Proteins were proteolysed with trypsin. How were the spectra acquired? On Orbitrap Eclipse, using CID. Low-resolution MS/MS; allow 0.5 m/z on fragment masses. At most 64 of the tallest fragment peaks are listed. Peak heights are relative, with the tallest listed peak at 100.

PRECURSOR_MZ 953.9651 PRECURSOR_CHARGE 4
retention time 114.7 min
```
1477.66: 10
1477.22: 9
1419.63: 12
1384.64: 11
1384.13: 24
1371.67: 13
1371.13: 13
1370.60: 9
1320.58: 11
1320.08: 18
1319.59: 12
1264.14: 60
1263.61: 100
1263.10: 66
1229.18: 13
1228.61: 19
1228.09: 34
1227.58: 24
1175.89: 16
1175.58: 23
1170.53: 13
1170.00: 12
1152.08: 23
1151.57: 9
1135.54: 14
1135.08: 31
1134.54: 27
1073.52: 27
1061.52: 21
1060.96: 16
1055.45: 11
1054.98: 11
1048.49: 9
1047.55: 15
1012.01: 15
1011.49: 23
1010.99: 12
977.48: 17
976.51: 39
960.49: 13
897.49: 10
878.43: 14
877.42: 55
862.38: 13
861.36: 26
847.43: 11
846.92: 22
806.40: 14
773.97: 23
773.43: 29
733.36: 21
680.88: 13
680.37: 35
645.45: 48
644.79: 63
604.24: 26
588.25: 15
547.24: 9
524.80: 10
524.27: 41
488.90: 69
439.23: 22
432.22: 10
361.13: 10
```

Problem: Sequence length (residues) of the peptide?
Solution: Residue count: 34.

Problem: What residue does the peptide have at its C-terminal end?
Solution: Arginine [R].

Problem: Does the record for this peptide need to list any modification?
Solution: Yes. On the peptide: a TMTpro tag on the N-terminus.

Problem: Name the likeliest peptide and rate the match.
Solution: (tmtpro)-EADDAAVAQLADAFTEVSFEAGQVIVQEGDAADR
Reliability: 0.99
Runners-up: none

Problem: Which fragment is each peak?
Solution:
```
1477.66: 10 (unassigned)
1477.22: 9 (b26++)
1419.63: 12 (y27++)
1384.64: 11 (unassigned)
1384.13: 24 (y26++)
1371.67: 13 (unassigned)
1371.13: 13 (b24++)
1370.60: 9 (unassigned)
1320.58: 11 (unassigned)
1320.08: 18 (unassigned)
1319.59: 12 (y25++)
1264.14: 60 (unassigned)
1263.61: 100 (unassigned)
1263.10: 66 (y24++)
1229.18: 13 (unassigned)
1228.61: 19 (unassigned)
1228.09: 34 (unassigned)
1227.58: 24 (y23++)
1175.89: 16 (unassigned)
1175.58: 23 (b9+)
1170.53: 13 (y22++)
1170.00: 12 (unassigned)
1152.08: 23 (unassigned)
1151.57: 9 (unassigned)
1135.54: 14 (unassigned)
1135.08: 31 (unassigned)
1134.54: 27 (y21++)
1073.52: 27 (y10+)
1061.52: 21 (unassigned)
1060.96: 16 (y20++)
1055.45: 11 (unassigned)
1054.98: 11 (b18++)
1048.49: 9 (b8+ isotope)
1047.55: 15 (b8+)
1012.01: 15 (unassigned)
1011.49: 23 (b17++)
1010.99: 12 (unassigned)
977.48: 17 (b7+ isotope)
976.51: 39 (b7+)
960.49: 13 (y9+)
897.49: 10 (unassigned)
878.43: 14 (b6+ isotope)
877.42: 55 (b6+)
862.38: 13 (y8+ isotope)
861.36: 26 (y8+)
847.43: 11 (unassigned)
846.92: 22 (unassigned)
806.40: 14 (b5+)
773.97: 23 (unassigned)
773.43: 29 (unassigned)
733.36: 21 (y7+)
680.88: 13 (unassigned)
680.37: 35 (b11++)
645.45: 48 (unassigned)
644.79: 63 (b10++)
604.24: 26 (y6+)
588.25: 15 (unassigned)
547.24: 9 (y5+)
524.80: 10 (unassigned)
524.27: 41 (b8++)
488.90: 69 (b7++)
439.23: 22 (unassigned)
432.22: 10 (y4+)
361.13: 10 (y3+)
```

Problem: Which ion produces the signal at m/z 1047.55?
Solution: The peak at m/z 1047.55 is assigned to b8+, which represents the first 8 residues (EADDAAVA), charge 1+.